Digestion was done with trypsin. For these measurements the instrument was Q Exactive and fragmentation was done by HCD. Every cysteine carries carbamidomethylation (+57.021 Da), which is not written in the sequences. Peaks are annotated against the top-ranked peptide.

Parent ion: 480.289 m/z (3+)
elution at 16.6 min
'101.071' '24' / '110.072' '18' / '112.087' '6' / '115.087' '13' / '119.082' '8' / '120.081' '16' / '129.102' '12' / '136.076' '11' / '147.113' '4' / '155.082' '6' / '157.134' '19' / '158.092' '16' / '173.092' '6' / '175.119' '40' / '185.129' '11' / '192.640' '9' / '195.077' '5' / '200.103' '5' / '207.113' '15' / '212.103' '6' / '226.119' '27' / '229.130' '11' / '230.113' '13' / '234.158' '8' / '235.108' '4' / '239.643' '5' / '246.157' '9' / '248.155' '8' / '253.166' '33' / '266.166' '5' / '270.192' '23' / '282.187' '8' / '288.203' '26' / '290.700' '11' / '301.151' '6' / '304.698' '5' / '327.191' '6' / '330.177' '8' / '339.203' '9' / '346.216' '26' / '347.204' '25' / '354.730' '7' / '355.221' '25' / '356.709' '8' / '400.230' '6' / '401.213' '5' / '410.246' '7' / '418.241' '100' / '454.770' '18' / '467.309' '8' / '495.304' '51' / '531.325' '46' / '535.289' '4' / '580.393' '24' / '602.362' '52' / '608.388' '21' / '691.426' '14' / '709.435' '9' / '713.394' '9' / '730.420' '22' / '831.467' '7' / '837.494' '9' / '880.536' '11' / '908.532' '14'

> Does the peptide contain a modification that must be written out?
No.

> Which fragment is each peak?
175.119 is y1, 246.157 is y2, 347.204 is y3, 418.241 is y4, 531.325 is y5, 266.166 is y5²⁺, 602.362 is y6, 730.420 is y7, 831.467 is y8, 270.192 is b2, 495.304 is b4, 248.155 is b4²⁺, 608.388 is b5, 304.698 is b5²⁺, 709.435 is b6, 355.221 is b6²⁺, 837.494 is b7, 908.532 is b8, 454.770 is b8²⁺, 158.092 is y1-NH3, 229.130 is y2-NH3, 330.177 is y3-NH3, 400.230 is y4-H2O, 401.213 is y4-NH3, 713.394 is y7-NH3, 356.709 is y7-H2O²⁺, 253.166 is b2-NH3, 239.643 is b4-NH3²⁺, 691.426 is b6-H2O, 346.216 is b6-H2O²⁺, 410.246 is b7-H2O²⁺, 467.309 is a4, 580.393 is a5, 880.536 is a8, 155.082 is AT-H2O internal, 157.134 is AI-CO internal, 173.092 is AT internal, 185.129 is AI internal, 200.103 is QA internal, 212.103 is TQ-H2O internal, 226.119 is PQ internal, 230.113 is TQ internal, 301.151 is TQA internal, 339.203 is PQI internal, 101.071 is imm. Q, 112.087 is imm. R-NH3

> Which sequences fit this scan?
LRPQITQAIATAR
Confidence in the match: 99%

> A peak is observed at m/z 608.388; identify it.
The peak at m/z 608.388 is assigned to b5, which represents the first 5 residues (LRPQI), charge 1+.

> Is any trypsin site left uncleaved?
None.

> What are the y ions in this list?
y1, y2, y3, y4, y5, y6, y7 and y8.

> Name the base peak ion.
m/z 418.241 is y4: the last 4 residues (ATAR), charge 1+.